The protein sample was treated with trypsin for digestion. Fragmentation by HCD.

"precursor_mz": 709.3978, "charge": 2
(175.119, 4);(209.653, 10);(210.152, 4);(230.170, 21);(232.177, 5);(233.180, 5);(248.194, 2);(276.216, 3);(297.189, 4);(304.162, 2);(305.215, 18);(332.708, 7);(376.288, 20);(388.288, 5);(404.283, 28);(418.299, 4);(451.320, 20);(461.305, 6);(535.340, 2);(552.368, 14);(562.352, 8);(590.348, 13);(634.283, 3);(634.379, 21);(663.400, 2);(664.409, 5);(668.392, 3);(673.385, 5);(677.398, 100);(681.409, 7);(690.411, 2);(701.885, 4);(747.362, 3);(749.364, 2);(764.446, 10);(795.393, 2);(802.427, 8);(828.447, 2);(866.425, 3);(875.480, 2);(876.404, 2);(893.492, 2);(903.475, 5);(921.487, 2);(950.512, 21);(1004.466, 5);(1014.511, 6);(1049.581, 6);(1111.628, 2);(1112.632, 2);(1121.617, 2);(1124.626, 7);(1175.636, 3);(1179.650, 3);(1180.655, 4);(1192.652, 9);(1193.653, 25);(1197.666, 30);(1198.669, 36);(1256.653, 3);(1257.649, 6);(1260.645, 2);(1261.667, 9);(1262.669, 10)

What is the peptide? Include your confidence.
#1 (tmtpro)-VGEM(ox)ETK(tmtpro) - firm, 99%

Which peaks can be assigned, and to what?
305.215: cleaved tag
376.288: a1
404.283: b1
451.320: y1
461.305: b2
535.340: y2-NH3
552.368: y2
562.352: a3
590.348: b3
663.400: y3-H2O
673.385: b4-CH4SO
677.398: precursor-CH4SO 2+
681.409: y3
764.446: y4-CH4SO
802.427: b5-CH4SO
828.447: y4
866.425: b5
893.492: y5-CH4SO
903.475: b6-CH4SO
950.512: y6-CH4SO
1014.511: y6